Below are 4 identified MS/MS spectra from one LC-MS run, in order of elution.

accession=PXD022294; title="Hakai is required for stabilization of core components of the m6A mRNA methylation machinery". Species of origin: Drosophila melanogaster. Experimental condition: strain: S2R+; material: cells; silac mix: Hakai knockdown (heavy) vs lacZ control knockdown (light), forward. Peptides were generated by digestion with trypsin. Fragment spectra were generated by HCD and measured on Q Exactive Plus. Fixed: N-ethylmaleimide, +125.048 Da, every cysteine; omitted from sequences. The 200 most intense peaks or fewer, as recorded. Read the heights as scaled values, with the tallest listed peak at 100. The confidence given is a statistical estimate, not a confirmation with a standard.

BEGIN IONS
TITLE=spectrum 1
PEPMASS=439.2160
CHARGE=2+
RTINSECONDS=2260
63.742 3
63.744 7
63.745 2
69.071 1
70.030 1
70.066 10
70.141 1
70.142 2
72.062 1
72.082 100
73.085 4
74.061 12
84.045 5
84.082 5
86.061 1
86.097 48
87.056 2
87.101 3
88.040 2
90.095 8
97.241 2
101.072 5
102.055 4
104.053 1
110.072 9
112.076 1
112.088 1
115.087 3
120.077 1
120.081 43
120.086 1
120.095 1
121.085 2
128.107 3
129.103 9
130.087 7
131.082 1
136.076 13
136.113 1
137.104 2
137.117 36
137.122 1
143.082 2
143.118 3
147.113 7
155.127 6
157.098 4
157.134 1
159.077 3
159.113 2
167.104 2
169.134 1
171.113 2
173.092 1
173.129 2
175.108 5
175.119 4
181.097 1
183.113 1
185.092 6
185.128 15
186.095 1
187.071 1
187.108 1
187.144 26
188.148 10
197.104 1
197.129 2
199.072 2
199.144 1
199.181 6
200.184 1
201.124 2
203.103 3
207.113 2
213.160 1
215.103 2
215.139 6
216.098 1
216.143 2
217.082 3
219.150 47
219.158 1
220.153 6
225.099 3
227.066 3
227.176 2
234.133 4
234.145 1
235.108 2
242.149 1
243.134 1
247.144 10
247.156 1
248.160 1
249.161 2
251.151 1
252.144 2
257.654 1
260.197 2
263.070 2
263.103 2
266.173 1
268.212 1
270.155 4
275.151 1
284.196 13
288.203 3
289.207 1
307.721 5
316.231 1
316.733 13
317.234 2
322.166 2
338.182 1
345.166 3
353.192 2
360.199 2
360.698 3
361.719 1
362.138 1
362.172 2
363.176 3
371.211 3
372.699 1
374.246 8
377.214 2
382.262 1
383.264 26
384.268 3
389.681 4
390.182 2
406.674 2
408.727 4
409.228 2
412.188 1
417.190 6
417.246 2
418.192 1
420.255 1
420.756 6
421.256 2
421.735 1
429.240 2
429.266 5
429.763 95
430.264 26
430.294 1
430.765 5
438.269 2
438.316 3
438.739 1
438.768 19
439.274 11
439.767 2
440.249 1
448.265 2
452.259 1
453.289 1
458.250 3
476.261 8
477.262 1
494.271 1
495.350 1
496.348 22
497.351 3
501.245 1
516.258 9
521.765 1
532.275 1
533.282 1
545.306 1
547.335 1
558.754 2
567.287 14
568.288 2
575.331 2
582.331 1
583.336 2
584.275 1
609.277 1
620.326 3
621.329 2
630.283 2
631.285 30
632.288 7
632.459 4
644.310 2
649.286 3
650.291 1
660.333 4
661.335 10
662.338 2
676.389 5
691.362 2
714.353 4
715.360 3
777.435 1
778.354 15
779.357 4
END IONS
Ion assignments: y1 +K(+8) 155.127; y2 +D 270.155; y3 +M(ox) 417.190; y4 +V 516.258; y5 +D 631.285; y6 +F 778.354; y6++ 389.681; b2 +VF 247.144; b3 +D 362.172; y1-H2O 137.117; y2-H2O 252.144; y3-CH4SO 353.192; y4-CH4SO 452.259; y5-CH4SO 567.287; y6-CH4SO 714.353; a2 219.150; internal DVM(ox) 362.138; imm. V 72.082; imm. D 88.040; imm. M 104.053; imm. F 120.081; imm. V M+1 73.085; imm. F M+1 121.085; a2 M+1 220.153; y6++ M+1 390.182; y3 M+1 418.192; y5-CH4SO M+1 568.288; y5 M+1 632.288; y6-CH4SO M+1 715.360; y6 M+1 779.357
Candidates:
#1 VFDVM(ox)DK(+8) (very likely, 90%)
Intensity explained: 33%
Residues whose order the peaks leave open: none

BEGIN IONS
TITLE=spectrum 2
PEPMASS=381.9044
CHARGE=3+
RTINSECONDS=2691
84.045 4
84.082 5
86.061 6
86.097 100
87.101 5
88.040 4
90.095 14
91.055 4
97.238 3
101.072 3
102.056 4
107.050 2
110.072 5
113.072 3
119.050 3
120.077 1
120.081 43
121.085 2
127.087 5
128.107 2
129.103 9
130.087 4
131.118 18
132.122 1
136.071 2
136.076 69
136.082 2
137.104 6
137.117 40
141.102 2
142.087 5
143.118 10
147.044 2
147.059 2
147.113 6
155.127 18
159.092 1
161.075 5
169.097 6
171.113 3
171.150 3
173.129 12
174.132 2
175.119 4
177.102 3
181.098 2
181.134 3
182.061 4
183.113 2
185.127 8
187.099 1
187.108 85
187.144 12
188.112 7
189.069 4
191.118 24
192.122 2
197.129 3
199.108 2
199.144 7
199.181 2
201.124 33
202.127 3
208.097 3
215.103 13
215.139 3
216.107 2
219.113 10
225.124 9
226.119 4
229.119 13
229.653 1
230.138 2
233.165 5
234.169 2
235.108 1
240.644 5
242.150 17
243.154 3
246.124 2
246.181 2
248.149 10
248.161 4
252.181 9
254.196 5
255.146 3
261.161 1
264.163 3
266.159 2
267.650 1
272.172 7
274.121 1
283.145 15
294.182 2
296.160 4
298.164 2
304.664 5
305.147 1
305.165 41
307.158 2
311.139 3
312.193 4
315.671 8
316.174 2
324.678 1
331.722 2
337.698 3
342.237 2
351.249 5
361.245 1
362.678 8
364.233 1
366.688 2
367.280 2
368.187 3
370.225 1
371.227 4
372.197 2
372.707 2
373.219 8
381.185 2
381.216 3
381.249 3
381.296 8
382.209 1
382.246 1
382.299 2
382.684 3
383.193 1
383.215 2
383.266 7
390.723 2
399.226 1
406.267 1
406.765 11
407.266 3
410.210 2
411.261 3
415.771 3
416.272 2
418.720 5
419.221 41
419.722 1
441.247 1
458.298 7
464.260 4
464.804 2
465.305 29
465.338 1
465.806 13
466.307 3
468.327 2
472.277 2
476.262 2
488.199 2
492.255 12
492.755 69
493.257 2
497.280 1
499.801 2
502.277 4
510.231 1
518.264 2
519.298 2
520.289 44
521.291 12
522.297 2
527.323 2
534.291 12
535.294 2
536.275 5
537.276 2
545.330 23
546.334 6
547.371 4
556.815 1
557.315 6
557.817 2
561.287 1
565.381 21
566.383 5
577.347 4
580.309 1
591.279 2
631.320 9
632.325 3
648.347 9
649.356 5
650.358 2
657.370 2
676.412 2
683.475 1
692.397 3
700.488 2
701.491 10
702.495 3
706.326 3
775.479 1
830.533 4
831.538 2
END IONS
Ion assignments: y1 +K(+8) 155.127; y2 +V 254.196; y3 +I 367.280; y4 +T 468.327; y5 +P 565.381; y6 +K(+8) 701.491; y6++ 351.249; y7 +E 830.533; y7++ 415.771; y8++ +V 465.305; b2 +DV 215.103; y1-H2O 137.117; y5-H2O 547.371; y6-H2O 683.475; y7-H2O++ 406.765; b3-H2O 296.160; a1 88.040; a2 187.108; internal PTI-H2O 294.182; internal PTI 312.193; internal PTIV 411.261; internal EK(+8)PT 464.260; imm. E-H2O 84.045; imm. L/I 86.097; imm. E 102.056; imm. L/I M+1 87.101; a2 M+1 188.112; b2 M+1 216.107; y7-H2O++ M+1 407.266; y7++ M+1 416.272; y8++ M+1 465.806; y8++ M+2 466.307; y5 M+1 566.383; y6 M+1 702.495; y7 M+1 831.538
Candidates:
#1 DVVEK(+8)PTIVK(+8) (very likely, 90%)
Intensity explained: 30%
Residues whose order the peaks leave open: D1-V2

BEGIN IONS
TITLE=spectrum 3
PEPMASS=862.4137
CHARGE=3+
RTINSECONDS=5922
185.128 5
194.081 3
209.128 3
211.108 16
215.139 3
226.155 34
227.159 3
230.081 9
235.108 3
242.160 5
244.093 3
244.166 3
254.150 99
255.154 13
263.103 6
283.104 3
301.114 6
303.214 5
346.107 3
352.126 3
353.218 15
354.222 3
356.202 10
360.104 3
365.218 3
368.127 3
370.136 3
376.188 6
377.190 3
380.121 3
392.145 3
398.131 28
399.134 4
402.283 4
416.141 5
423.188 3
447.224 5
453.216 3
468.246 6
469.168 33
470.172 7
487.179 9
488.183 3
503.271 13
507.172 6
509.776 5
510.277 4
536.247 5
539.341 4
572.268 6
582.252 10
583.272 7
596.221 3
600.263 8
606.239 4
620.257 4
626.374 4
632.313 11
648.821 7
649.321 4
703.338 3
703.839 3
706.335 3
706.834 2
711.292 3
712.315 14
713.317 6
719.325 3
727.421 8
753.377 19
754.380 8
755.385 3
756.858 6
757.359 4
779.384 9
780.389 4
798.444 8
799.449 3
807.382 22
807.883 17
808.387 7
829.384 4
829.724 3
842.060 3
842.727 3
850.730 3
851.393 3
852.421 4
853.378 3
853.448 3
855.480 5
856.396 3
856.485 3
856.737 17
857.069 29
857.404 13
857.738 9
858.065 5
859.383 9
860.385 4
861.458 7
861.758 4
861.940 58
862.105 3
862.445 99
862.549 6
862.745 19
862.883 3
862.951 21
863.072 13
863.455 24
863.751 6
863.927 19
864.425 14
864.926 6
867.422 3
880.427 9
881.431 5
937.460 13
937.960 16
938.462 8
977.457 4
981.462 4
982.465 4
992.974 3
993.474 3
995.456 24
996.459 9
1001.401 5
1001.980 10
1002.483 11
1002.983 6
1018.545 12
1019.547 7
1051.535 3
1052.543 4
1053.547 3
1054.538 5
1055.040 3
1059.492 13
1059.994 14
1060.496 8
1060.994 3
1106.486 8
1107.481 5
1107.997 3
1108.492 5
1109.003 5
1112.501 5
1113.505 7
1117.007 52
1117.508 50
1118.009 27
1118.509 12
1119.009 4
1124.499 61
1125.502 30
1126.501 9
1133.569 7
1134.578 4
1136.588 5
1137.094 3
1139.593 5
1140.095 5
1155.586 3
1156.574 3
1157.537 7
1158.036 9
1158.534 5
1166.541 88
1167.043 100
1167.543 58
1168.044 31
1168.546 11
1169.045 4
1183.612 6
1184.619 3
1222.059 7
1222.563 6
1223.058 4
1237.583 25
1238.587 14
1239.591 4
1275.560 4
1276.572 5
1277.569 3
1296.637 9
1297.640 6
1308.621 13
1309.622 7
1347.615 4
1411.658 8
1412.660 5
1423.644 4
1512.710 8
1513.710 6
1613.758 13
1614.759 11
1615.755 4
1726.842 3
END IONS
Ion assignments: y2 +KR 303.214; y3 +V 402.283; y4 +H 539.341; y5 +S 626.374; y6 +T 727.421; y7 +Q 855.480; y8 +Y 1018.545; y8++ 509.776; y9 +D 1133.569; y10 +Y 1296.637; y10++ 648.821; y11 +D 1411.658; y11++ 706.335; y12 +T 1512.710; y12++ 756.858; y13 +T 1613.758; y13++ 807.382; y14 +I 1726.842; y15++ +F 937.460; y16++ +E 1001.980; y17++ +D 1059.492; y18++ +D 1117.007; y19++ +V 1166.541; b2 +(+26)-VQ 254.150; b3 +V 353.218; b4 +D 468.246; b5 +D 583.272; b6 +E 712.315; b7 +F 859.383; y16-H2O++ 992.974; y18-H2O++ 1107.997; y20-NH3++ 1222.059; b10-NH3 1157.537; a2 226.155; prec-NH3+++ 856.737; internal IT 215.139; internal DDE 360.104; internal DEF 392.145; internal DDEF 507.172; a2 M+1 227.159; b2 M+1 255.154; b3 M+1 354.222; y8++ M+1 510.277; y10++ M+1 649.321; y11++ M+1 706.834; b6 M+1 713.317; y12++ M+1 757.359; y13++ M+1 807.883; y13++ M+2 808.387; y7 M+1 856.485; prec-NH3+++ M+1 857.069; prec-NH3+++ M+2 857.404; prec-NH3+++ M+3 857.738; b7 M+1 860.385; y15++ M+1 937.960; y15++ M+2 938.462; y16-H2O++ M+1 993.474; y16++ M+1 1002.483; y16++ M+2 1002.983; y8 M+1 1019.547; y17++ M+1 1059.994; y17++ M+2 1060.496; y17++ M+3 1060.994; y18-H2O++ M+1 1108.492; y18-H2O++ M+2 1109.003; y18++ M+1 1117.508; y18++ M+2 1118.009; y18++ M+3 1118.509; y9 M+1 1134.578; b10-NH3 M+1 1158.534; y19++ M+1 1167.043; y19++ M+2 1167.543; y19++ M+3 1168.044; y20-NH3++ M+1 1222.563; y20-NH3++ M+2 1223.058; y10 M+1 1297.640; y11 M+1 1412.660; y12 M+1 1513.710; y13 M+1 1614.759; y13 M+2 1615.755
Candidates:
#1 (+26)-VQVDDEFITTDYDYQTSHVKR (very likely, 90%)
Intensity explained: 51%
Residues whose order the peaks leave open: V1-Q2, K20-R21

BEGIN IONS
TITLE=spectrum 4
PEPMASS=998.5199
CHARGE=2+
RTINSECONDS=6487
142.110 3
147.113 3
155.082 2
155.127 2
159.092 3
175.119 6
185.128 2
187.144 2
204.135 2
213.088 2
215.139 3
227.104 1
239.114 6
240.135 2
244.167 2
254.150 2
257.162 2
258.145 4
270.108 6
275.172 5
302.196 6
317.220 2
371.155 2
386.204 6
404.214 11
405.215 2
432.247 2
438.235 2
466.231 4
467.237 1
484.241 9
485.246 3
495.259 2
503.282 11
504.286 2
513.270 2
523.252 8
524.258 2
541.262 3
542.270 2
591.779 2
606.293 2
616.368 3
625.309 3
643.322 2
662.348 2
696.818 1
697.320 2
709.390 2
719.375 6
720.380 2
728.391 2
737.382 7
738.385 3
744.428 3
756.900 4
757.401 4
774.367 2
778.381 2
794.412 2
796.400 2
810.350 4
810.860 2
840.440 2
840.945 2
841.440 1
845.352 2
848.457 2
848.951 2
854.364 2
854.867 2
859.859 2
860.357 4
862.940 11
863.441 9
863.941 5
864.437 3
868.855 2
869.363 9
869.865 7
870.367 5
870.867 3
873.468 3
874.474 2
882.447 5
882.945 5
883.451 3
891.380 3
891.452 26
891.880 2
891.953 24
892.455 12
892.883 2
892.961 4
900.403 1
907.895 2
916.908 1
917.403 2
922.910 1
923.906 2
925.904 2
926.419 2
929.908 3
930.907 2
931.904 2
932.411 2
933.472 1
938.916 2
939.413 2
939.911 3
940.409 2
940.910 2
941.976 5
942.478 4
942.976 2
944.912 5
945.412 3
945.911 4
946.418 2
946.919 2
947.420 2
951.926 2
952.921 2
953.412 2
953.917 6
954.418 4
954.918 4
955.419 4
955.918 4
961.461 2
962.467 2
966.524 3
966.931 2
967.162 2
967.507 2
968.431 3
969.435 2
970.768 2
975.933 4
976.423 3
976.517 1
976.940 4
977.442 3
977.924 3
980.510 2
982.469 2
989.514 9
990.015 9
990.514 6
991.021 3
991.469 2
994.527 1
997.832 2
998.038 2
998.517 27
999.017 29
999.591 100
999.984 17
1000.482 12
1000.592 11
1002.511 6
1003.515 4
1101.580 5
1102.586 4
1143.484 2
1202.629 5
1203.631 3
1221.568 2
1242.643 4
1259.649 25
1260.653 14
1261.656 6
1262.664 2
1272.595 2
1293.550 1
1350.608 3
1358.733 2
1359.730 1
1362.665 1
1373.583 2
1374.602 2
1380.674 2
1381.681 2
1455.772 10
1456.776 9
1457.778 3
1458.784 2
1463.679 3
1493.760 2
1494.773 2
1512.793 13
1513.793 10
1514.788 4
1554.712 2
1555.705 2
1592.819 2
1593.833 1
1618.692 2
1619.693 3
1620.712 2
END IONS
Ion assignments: y1 +K 147.113; y2 +Q 275.172; y3 +Q(deam) 404.214; y4 +V 503.282; y5 +I 616.368; y6 +Q 744.428; y7 +E 873.468; y8 +E 1002.511; y9 +V 1101.580; y10 +T 1202.629; y11 +G 1259.649; y13 +PV 1455.772; y13++ 728.391; y14 +G 1512.793; y14++ 756.900; y16++ +PD 862.940; y17++ +G 891.452; y18++ +T 941.976; b2 +LT 215.139; b5 +GPD 484.241; b6 +G 541.262; b8 +PV 737.382; b9 +G 794.412; b11 +TV 994.527; b14 +EEQ 1380.674; b15 +I 1493.760; b16 +V 1592.819; y2-H2O 257.162; y2-NH3 258.145; y3-H2O 386.204; y14-H2O 1494.773; y17-H2O++ 882.447; b3-H2O 254.150; b5-H2O 466.231; b6-H2O 523.252; b8-H2O 719.375; b11-H2O 976.517; b14-H2O 1362.665; a2 187.144; a3 244.167; a6 513.270; a8 709.390; a11 966.524; prec-H2O++ 989.514; prec++ 998.517; internal GP 155.082; internal PD 213.088; internal GPD 270.108; internal TGPD 371.155; y3 M+1 405.215; b5-H2O M+1 467.237; b5 M+1 485.246; y4 M+1 504.286; b6-H2O M+1 524.258; b6 M+1 542.270; b8-H2O M+1 720.380; b8 M+1 738.385; y14++ M+1 757.401; y16++ M+1 863.441; y16++ M+2 863.941; y16++ M+3 864.437; y7 M+1 874.474; y17-H2O++ M+1 882.945; y17-H2O++ M+2 883.451; y17++ M+1 891.953; y17++ M+2 892.455; y17++ M+3 892.961; y18++ M+1 942.478; y18++ M+2 942.976; prec-H2O++ M+1 990.015; prec-H2O++ M+2 990.514; prec-H2O++ M+3 991.021; prec++ M+1 999.017; y8 M+1 1003.515; y9 M+1 1102.586; y10 M+1 1203.631; y11 M+1 1260.653; y11 M+2 1261.656; y11 M+3 1262.664; b14 M+1 1381.681; y13 M+1 1456.776; y13 M+2 1457.778; y13 M+3 1458.784; y14 M+1 1513.793; y14 M+2 1514.788; b16 M+1 1593.833
Candidates:
#1 LTGPDGPVGTVEEQIVQ(deam)QK (near certain, 98%)
Intensity explained: 54%
Residues whose order the peaks leave open: P4-D5, P7-V8